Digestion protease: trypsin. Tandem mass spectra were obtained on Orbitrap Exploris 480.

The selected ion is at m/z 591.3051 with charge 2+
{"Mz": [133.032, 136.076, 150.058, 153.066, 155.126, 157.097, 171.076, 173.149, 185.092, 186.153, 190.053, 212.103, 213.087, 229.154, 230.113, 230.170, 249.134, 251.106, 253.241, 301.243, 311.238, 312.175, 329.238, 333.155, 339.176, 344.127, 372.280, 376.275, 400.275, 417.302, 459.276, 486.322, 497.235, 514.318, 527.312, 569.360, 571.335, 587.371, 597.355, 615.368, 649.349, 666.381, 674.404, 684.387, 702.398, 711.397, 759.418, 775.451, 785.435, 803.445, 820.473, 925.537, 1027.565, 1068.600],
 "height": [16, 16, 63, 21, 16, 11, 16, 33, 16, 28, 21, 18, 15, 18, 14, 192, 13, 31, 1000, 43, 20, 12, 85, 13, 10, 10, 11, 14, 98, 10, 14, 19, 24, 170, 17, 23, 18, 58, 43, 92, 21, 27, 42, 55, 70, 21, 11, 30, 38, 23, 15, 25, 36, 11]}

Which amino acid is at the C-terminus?
M, methionine.

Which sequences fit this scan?
1. (+229.16)-VANTSTQTM, 0.99

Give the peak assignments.
y1 +M (150.058), y2 +T (251.106), b1 +(+229.16)-V (329.238), b2 +A (400.275), b3 +N (514.318), b4 +T (615.368), b5 +S (702.398), b6 +T (803.445), b4-H2O (597.355), b5-H2O (684.387), b6-H2O (785.435), a1 (301.243), a2 (372.280), a3 (486.322), a4 (587.371), a5 (674.404), a6 (775.451), whole tag (230.170)

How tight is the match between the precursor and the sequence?
Error in ppm: -0.4 (calculated m/z 591.3053).

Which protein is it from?
Polyadenylate-binding protein 1 (PABPC1, P11940), residues 482 to 490.

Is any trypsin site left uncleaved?
The peptide contains none.